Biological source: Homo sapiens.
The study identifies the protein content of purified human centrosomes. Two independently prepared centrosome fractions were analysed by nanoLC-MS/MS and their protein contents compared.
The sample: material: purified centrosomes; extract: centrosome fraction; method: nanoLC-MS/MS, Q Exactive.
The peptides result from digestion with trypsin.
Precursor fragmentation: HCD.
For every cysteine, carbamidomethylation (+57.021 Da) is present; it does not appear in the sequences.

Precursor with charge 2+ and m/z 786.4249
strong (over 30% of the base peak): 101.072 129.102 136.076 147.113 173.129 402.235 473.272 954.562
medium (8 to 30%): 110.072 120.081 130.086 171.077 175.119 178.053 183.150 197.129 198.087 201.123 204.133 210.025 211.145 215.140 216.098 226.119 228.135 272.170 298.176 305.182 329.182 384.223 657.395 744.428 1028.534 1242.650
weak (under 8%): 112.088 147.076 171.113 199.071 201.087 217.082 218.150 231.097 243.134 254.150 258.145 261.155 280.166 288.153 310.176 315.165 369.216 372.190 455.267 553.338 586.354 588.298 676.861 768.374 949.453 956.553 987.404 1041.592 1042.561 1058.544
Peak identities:
147.113  y1 +K
204.133  y2 +G
305.182  y3 +T
402.235  y4 +P
473.272  y5 +A
586.354  y6 +L
657.395  y7 +A
744.428  y8 +S
954.562  y10 +PI
1041.592  y11 +S
1242.650  y13 +SN
201.123  b2 +TV
329.182  b3 +Q
129.102  y1-H2O
130.086  y1-NH3
288.153  y3-NH3
384.223  y4-H2O
455.267  y5-H2O
676.861  y14-H2O++
173.129  a2
183.150  int(PI-CO)
198.087  int(QS-H2O)
211.145  int(PI)
216.098  int(QS)
228.135  int(VQ)
280.166  int(SPI-H2O)
298.176  int(SPI)
315.165  int(VQS)
369.216  int(PISA)
553.338  int(PISALA)
101.072  immonium Q
Suggested sequence: TVQSNSPISALAPTGK isolated at M+1
ID confidence: 0.90
PTMs: none
Share of listed intensity explained: 68%
Source protein: Vesicle-associated membrane protein-associated protein B/C (VAPB, O95292)
Organism: Homo sapiens
Order taken from the database: T1-V2, S4-N5, P7-I8